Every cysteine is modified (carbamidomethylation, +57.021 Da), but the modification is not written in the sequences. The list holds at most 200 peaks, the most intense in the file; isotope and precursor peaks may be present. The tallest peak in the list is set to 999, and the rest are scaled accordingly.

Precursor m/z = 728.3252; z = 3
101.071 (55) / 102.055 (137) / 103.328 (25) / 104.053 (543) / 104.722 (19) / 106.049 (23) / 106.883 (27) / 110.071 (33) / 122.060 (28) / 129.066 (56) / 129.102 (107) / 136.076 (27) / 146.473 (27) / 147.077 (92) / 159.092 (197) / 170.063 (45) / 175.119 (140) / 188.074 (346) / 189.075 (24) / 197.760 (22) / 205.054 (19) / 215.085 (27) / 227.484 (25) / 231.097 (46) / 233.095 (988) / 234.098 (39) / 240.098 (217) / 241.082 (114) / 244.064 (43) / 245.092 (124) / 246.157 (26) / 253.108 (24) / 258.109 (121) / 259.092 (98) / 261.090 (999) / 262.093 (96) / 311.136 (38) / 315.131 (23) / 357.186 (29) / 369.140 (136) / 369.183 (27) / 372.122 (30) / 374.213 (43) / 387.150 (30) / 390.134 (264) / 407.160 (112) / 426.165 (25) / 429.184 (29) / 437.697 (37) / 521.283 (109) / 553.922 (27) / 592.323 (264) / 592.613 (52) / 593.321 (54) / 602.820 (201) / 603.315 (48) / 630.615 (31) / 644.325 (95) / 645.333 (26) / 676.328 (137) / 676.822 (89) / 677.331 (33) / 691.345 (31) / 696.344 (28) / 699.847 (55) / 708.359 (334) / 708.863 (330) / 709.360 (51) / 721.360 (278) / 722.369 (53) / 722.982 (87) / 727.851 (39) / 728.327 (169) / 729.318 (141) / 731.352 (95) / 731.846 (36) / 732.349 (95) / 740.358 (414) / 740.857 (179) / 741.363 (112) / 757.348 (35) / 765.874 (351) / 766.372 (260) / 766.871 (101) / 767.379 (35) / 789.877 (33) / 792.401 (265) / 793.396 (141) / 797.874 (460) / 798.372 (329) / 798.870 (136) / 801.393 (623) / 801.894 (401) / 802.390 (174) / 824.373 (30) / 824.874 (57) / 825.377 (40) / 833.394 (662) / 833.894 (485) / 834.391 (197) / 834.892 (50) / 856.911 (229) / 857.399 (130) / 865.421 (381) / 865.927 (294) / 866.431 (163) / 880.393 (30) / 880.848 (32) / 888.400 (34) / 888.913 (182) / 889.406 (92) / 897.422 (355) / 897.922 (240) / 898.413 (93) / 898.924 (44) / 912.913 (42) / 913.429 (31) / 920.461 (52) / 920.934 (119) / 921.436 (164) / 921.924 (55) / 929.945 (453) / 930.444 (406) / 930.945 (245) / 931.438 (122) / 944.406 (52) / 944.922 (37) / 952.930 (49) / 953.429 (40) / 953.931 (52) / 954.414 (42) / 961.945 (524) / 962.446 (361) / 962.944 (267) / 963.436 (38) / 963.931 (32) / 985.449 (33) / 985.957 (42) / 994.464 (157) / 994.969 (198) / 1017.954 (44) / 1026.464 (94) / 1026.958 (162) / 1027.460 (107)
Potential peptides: {"MEEQADQM(ox)RQQAEAFQAR": "near certain, 99%"}
Modifications: oxidation on M8 | Molecular formula: C87H139N29O33S2 | Calculated mass: 2181.9532 Da | Backbone bonds with an ion: 16 of 17 | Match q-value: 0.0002 | Protein match: Apolipoprotein E (NOP53, A0ABI7Y5R7)
Fragment ions:
261.090,b2
233.095,a2
833.394,y14(2+)
801.393,y14-CH4SO(2+)
104.053,imm(M)
961.945,y16(2+)
833.894,y14(2+) M+1
797.874,y13(2+)
929.945,y16-CH4SO(2+)
740.358,y12(2+)
930.444,y16-CH4SO(2+) M+1
801.894,y14-CH4SO(2+) M+1
865.421,y15-CH4SO(2+)
962.446,y16(2+) M+1
897.422,y15(2+)
765.874,y13-CH4SO(2+)
708.359,y12-CH4SO(2+)
708.863,y12-CH4SO(2+) M+1
798.372,y13(2+) M+1
865.927,y15-CH4SO(2+) M+1
721.360,y6
962.944,y16(2+) M+2
792.401,y7
592.323,y5
390.134,b3
766.372,y13-CH4SO(2+) M+1
930.945,y16-CH4SO(2+) M+2
897.922,y15(2+) M+1
240.098,internal-EQ-H2O
602.820,y10(2+)
994.969,y17-CH4SO(2+) M+1
834.391,y14(2+) M+2
888.913,y15-NH3(2+)
740.857,y12(2+) M+1
802.390,y14-CH4SO(2+) M+2
728.327,parent(3+)
866.431,y15-CH4SO(2+) M+2
1026.958,y17(2+) M+1
994.464,y17-CH4SO(2+)
175.119,y1
102.055,imm(E)
676.328,y11(2+)
369.140,internal-EEQ-H2O
798.870,y13(2+) M+2
258.109,internal-EQ
241.082,internal-EE-H2O
741.363,y12(2+) M+2
521.283,y4
1027.460,y17(2+) M+2
766.871,y13-CH4SO(2+) M+2
259.092,internal-EE
262.093,b2 M+1
731.352,y12-H2O(2+)
1026.464,y17(2+)
824.874,y14-NH3(2+)
101.071,imm(Q)
593.321,y5 M+1
722.369,y6 M+1
953.931,y16-H2O(2+) M+2
920.461,y8
709.360,y12-CH4SO(2+) M+2
834.892,y14(2+) M+3
952.930,y16-H2O(2+)
231.097,internal-EE-CO
1017.954,y17-NH3(2+)
374.213,y3
953.429,y16-H2O(2+) M+1
825.377,y14-NH3(2+) M+1
234.098,a2 M+1
767.379,y13-CH4SO(2+) M+3
387.150,internal-EEQ
372.122,b3-H2O
357.186,y3-NH3
246.157,y2
315.131,internal-QAD

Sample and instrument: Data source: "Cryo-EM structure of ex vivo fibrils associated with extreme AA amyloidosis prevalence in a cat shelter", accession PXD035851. The sample was prepared from Felis catus. AA amyloid fibrils were extracted post-mortem from the kidney of a domestic short hair cat that died of renal failure in a shelter with high AA amyloidosis prevalence. The fibril extract was analysed by cryo-EM for structure and by LC-MS/MS to identify the fibril protein (serum amyloid A). There is a single proteomics run and no comparison groups. Sample conditions: strain: domestic short hair; material: kidney; health: AA amyloidosis with renal failure; setting: animal shelter. Protease for the digest: trypsin. Instrument: Q Exactive (fragmentation by HCD).